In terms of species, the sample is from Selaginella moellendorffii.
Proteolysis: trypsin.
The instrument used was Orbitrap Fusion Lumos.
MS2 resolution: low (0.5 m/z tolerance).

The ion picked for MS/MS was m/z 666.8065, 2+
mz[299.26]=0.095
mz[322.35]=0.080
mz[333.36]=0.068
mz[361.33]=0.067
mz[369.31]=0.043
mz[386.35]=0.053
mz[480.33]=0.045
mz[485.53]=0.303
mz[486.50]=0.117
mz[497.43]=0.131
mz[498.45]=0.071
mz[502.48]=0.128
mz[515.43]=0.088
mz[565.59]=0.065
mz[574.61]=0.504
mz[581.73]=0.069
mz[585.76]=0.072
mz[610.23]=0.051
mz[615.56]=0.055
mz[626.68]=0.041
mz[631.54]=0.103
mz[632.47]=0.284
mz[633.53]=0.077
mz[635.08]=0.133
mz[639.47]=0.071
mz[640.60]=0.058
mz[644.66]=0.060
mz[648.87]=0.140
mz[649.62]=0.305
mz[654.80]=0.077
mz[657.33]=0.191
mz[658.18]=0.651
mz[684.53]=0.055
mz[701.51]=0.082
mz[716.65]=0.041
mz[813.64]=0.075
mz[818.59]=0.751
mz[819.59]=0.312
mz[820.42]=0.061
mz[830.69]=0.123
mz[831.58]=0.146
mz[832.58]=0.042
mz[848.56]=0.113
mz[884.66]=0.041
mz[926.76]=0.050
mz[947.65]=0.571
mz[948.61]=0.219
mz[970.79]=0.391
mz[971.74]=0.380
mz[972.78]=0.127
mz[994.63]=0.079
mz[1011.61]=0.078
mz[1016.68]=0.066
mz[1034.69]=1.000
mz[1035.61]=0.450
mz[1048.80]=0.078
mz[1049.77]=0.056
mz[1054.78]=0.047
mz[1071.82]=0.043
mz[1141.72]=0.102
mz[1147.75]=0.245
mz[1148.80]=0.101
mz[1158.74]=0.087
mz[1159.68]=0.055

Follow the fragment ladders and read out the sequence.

Charge 2+ and m/z 666.8065 put the neutral mass of the precursor at 1331.598 Da.

Reading the y ions from the C-terminus, with water plus a proton (19.018) as the start:
y2 322.35: +303.33 = a gap that may be F + R, or M(+15.99) + R (this step gives no order)
y3 485.53: +163.18 = Y
y4 632.47: +146.94 = possibly F, or M(+15.99)
y5 818.59: +186.12 = W
y6 947.65: +129.06 = E
y7 1034.69: +87.04 = S
y8 1147.75: +113.06 = L/I
MH+ minus the last y ion: 184.86 = a gap that may be A + N, or G + K/Q (this step gives no order)

b ladder (N-terminus first), start = proton (1.007):
b? 299.26: +298.25 = a gap that this step does not resolve
b? 386.35: +87.09 = S
b? 515.43: +129.08 = E
b? 701.51: +186.08 = W
b? 848.56: +147.05 = possibly F, or M(+15.99)
b? 1011.61: +163.05 = Y
b? 1158.74: +147.13 = F
Between the last b ion and the whole peptide (MH+ - H2O): 155.86 = R

That gives <gap 184.86>LSEW<gap 147.05>YFR; these steps do not settle the rest. I and L are not distinguished.

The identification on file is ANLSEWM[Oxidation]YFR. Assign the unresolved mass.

184.86 = AN (calculated 185.080)
147.05 = M[Oxidation] (calculated 147.035)
Peptide mass: 1331.597 Da (calculated).

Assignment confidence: almost certain
Annotation: 1034.69 [y7] | 818.59 [y5] | 658.18 [prec-18^2+] | 947.65 [y6] | 574.61 [y8^2+] | 1035.61 [y7 M+1] | 819.59 [y5 M+1] | 485.53 [y3] | 632.47 [y4] | 1147.75 [y8] | 948.61 [y6 M+1] | 831.58 [b7-17] | 497.43 [b5-18] | 486.50 [y3 M+1] | 848.56 [b7] | 631.54 [y9^2+] | 1141.72 [b9-17] | 1148.80 [y8 M+1] | 299.26 [b3] | 515.43 [b5] | 1158.74 [b9] | 701.51 [b6] | 322.35 [y2] | 994.63 [b8-17] | 1011.61 [b8] | 633.53 [y4 M+1] | 1016.68 [y7-18] | 1159.68 [b9 M+1] | 684.53 [b6-17] | 386.35 [b4] | 369.31 [b4-17] | 832.58 [b7-17 M+1]